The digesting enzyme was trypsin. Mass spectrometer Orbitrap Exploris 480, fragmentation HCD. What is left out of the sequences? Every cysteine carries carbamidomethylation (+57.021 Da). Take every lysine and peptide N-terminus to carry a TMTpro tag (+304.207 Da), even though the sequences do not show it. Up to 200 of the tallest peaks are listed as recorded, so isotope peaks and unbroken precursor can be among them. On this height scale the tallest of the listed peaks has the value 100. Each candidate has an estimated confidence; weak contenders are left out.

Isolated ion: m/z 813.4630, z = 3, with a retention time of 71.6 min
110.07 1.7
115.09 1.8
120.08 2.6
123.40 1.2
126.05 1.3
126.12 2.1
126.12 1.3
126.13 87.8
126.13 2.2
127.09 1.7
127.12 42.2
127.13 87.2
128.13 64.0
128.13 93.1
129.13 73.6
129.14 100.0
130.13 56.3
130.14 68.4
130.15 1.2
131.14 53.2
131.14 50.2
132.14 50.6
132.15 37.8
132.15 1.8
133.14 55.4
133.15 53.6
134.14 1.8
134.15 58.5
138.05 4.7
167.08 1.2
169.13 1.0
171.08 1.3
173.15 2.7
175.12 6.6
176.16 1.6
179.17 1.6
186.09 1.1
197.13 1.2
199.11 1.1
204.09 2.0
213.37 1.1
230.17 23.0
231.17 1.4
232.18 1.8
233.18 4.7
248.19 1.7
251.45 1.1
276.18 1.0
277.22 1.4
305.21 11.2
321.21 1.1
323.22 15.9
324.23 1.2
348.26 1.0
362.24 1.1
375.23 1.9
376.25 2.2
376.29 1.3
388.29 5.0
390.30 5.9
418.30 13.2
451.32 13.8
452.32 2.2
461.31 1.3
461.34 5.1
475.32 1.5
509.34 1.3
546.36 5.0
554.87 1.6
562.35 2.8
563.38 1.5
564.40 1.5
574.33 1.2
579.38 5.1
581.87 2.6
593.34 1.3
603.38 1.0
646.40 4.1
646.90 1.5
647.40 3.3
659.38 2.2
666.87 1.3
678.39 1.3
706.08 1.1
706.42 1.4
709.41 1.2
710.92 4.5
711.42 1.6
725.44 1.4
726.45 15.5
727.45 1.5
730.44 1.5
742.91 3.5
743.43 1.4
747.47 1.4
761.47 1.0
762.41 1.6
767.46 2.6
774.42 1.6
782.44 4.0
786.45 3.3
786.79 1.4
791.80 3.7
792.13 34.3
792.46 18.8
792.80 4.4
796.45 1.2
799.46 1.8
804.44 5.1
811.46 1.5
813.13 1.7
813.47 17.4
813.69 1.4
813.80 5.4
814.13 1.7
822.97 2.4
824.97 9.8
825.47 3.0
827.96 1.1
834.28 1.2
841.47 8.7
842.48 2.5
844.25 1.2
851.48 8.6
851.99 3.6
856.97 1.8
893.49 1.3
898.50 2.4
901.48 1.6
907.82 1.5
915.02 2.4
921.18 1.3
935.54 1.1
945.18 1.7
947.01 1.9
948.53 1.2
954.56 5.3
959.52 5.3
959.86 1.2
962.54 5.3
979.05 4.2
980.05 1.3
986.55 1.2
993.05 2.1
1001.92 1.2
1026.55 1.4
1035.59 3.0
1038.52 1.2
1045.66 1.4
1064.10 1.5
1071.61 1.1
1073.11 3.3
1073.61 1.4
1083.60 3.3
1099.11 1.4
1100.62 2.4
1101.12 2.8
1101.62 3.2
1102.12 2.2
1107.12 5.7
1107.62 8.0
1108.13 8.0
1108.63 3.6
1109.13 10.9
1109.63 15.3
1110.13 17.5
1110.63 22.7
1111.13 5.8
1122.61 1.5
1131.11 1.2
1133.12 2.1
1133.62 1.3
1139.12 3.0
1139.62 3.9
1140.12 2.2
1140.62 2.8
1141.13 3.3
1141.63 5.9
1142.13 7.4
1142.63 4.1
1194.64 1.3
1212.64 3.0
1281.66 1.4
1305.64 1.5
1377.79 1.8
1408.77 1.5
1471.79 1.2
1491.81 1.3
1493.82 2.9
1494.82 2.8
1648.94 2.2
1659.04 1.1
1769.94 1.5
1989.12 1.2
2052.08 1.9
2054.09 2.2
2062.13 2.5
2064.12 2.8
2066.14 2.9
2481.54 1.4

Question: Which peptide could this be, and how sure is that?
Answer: LQTM(+15.99)KEELDFQK, 99%

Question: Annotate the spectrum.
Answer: reporter ion = 129.14 | reporter ion = 128.13 | reporter ion = 126.13 | reporter ion = 127.13 | reporter ion = 129.13 | reporter ion = 130.14 | reporter ion = 128.13 | reporter ion = 134.15 | reporter ion = 130.13 | reporter ion = 133.14 | reporter ion = 133.15 | reporter ion = 131.14 | reporter ion = 132.14 | reporter ion = 131.14 | reporter ion = 127.12 | reporter ion = 132.15 | p-CH4SO+++ = 792.13 | p-CH4SO+++ 13C = 792.46 | p+++ = 813.47 | y(3) = 726.45 | y(1) = 451.32 | b(1) = 418.30 | whole tag = 305.21 | y(4) = 841.47 | a(1) = 390.30 | p+++ 13C = 813.80 | y(5) = 954.56 | y(2) = 579.38 | b(2) = 546.36 | p-CH4SO+++ 13C2 = 792.80 | b(7)++ = 742.91 | y(6) = 1083.60 | y(7) = 1212.64 | y(2)-NH3 = 562.35 | immonium F = 120.08 | y(4) 13C = 842.48 | y(8)++ = 822.97 | y(10)-CH4SO++ = 915.02 | reporter ion = 126.13 | y(1) 13C = 452.32 | b(9)-CH4SO = 1648.94 | reporter ion = 126.12 | y(10)++ = 947.01 | reporter ion = 134.14 | b(8)++ = 799.46 | b(9)++ = 856.97 | reporter ion = 132.15 | p+++ 13C2 = 814.13 | y(3) 13C = 727.45 | b(4)-CH4SO = 730.44 | reporter ion = 126.12 | b(6)++ = 678.39 | y(3)-NH3 = 709.41 | reporter ion = 130.15